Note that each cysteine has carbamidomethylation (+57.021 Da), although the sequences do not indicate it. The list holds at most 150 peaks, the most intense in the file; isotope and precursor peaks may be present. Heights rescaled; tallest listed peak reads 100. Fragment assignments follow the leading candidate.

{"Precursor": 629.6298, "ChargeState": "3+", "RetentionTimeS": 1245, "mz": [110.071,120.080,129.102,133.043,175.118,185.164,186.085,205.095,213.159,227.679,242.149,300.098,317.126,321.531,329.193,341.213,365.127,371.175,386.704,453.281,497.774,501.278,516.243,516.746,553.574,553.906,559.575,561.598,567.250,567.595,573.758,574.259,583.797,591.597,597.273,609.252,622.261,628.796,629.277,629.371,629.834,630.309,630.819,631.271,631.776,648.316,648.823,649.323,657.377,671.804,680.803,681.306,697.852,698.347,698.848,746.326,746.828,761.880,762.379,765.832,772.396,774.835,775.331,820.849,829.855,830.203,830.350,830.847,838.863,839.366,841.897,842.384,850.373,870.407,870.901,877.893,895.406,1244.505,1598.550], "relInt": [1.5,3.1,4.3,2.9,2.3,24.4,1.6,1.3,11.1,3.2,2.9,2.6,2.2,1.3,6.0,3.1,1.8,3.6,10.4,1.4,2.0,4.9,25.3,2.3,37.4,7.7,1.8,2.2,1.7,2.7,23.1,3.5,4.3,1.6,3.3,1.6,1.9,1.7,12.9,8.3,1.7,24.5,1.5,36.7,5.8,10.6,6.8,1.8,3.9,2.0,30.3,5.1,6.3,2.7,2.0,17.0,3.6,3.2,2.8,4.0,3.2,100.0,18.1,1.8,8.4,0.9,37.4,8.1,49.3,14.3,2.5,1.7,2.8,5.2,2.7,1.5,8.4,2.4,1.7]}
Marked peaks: 175.118 y(1) +R, 497.774 y(9)++, 583.797 y(11)++ +GD, 648.316 y(12)++ +E, 697.852 y(13)++ +V, 761.880 y(14)++ +Q, 841.897 y(15)++ +C, 561.598 y(15)+++, 870.407 y(16)++ +G, 205.095 b(2) +FG, 365.127 b(3) +C, 120.080 Imm-F, 133.043 Imm-C(cam), 648.823 y(12)++ iso1, 649.323 y(12)++ iso2, 762.379 y(14)++ iso1
Match: FGCQVEGDAAETPPRPR
ID confidence: strong, 90%
Could also be: none found
Monoisotopic mass: 1885.8741 Da | Precursor error: -3.5 ppm | Share of listed intensity explained: 9% | Bonds covered: 8 of 16 | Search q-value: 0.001 | From protein: Dual specificity mitogen-activated protein kinase kinase 1 (MAP2K1, Q02750) | Precursor neutral mass: 1885.868 Da | Residues the ladder does not order: G7-D8, A9-P16

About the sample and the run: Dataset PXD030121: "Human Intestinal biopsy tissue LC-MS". organism=Homo sapiens. The proteins underwent trypsin digestion. Measured on Orbitrap Exploris 480 (HCD).